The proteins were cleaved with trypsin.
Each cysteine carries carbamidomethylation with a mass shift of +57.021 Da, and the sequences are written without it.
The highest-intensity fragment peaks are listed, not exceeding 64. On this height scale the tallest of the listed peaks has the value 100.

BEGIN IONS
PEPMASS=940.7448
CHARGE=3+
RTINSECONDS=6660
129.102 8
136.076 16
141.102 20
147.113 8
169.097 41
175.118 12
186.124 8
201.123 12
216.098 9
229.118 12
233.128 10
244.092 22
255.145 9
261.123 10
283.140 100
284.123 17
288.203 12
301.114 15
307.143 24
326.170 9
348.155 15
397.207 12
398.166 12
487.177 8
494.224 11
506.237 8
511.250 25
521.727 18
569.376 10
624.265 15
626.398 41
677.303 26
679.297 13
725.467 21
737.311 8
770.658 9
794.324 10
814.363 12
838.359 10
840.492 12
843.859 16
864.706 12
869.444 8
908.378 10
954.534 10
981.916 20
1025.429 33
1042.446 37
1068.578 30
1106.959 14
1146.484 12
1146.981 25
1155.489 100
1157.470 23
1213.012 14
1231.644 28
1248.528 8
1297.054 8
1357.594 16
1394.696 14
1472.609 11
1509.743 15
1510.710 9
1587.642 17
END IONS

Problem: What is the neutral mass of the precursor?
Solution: Applying (m/z − 1.00728) × 3 yields 2819.213 Da.

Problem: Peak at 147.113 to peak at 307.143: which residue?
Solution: Observed difference: 160.030. Matching residue: cysteine (C) with carbamidomethylation. Residue mass: 160.031.

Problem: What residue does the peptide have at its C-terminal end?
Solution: Lysine [K].

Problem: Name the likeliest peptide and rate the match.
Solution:
1) LDPANPYSFEVDDSIDGGNHGNAQCK: 0.99

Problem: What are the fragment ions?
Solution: 147.113 (y1), 307.143 (y2), 506.237 (y4), 677.303 (y6), 814.363 (y7), 1042.446 (y10), 521.727 (y10++), 1157.470 (y11), 1357.594 (y13), 679.297 (y13++), 1472.609 (y14), 1587.642 (y15), 794.324 (y15++), 843.859 (y16++), 908.378 (y17++), 981.916 (y18++), 1025.429 (y19++), 1106.959 (y20++), 1155.489 (y21++), 864.706 (y24+++), 229.118 (b2), 326.170 (b3), 397.207 (b4), 511.250 (b5), 129.102 (y1-H2O), 1146.484 (y21-H2O++), 1146.981 (y21-NH3++), 494.224 (b5-NH3), 1248.528 (b24-H2O++), 201.123 (a2), 141.102 (int PA-CO), 169.097 (int PA), 233.128 (int PY-CO), 261.123 (int PY), 283.140 (int PAN), 284.123 (int DPA), 348.155 (int PYS), 398.166 (int DPAN), 624.265 (int PYSFE), 136.076 (immonium Y)